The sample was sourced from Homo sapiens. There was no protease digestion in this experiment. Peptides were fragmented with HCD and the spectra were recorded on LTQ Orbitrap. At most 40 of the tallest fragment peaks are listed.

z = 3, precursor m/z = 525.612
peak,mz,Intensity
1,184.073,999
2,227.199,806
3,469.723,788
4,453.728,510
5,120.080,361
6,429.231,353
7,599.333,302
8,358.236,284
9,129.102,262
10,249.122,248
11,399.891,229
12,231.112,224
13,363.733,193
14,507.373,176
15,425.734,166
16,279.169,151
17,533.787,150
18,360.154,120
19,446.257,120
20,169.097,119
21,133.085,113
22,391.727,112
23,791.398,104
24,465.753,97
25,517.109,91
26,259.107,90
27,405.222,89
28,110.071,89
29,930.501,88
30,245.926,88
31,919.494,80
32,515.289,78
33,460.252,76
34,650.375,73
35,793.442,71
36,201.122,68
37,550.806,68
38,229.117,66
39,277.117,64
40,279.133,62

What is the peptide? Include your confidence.
- EFTPAVHASLDKFL [0.99]

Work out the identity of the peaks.
120.080 imm. F; 599.333 y11^2+; 249.122 a2; 399.891 y11^3+; 279.169 y2; 360.154 b3-18; 465.753 y8^2+; 259.107 b2-18; 405.222 internal-PAVH; 110.071 imm. H; 930.501 y8; 515.289 y9^2+; 793.442 y7; 550.806 y10^2+; 277.117 b2